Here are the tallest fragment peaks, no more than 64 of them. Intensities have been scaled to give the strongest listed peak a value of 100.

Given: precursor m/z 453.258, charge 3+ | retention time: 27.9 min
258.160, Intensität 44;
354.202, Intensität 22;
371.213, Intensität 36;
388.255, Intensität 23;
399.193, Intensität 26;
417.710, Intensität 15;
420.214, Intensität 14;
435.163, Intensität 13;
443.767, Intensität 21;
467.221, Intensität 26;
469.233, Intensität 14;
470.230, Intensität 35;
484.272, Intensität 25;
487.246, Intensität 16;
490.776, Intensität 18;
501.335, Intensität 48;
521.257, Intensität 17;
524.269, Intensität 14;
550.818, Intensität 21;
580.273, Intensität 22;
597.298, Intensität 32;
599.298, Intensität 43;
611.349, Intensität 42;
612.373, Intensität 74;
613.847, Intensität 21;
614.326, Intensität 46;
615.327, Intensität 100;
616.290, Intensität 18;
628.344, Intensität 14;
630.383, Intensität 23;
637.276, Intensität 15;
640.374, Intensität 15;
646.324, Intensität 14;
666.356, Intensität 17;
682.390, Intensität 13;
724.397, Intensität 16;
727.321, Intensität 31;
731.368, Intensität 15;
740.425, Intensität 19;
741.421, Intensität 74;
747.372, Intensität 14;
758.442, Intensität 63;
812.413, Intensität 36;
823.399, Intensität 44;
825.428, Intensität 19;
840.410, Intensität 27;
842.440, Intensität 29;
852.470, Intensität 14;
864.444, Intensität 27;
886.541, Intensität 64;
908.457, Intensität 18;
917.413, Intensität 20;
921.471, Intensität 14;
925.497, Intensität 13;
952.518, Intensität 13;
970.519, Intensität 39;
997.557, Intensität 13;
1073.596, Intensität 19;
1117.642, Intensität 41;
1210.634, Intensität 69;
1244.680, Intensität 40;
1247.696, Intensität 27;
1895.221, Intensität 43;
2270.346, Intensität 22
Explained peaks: 388.255 is y3, 501.335 is y4, 630.383 is y5, 758.442 is y6, 886.541 is y7, 443.767 is y7 2+, 1244.680 is y10, 970.519 is b8, 612.373 is y5-H2O, 740.425 is y6-H2O, 741.421 is y6-NH3, 371.213 is y6-NH3 2+, 997.557 is y8-H2O, 613.847 is y10-H2O 2+, 614.326 is y10-NH3 2+, 840.410 is b7-NH3, 420.214 is b7-H2O 2+, 952.518 is b8-H2O
ID: LQTEKQELLQK - high
Modifications: none; Calculated mass: 1356.7613 Da; Share of listed intensity explained: 36%; Bonds covered: 6 of 10; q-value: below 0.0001

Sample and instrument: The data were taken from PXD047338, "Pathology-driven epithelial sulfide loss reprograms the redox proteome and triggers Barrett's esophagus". organism=Homo sapiens. Sample details: material: esophageal biopsy. Protease for the digest: trypsin. For these measurements the instrument was timsTOF Pro 2.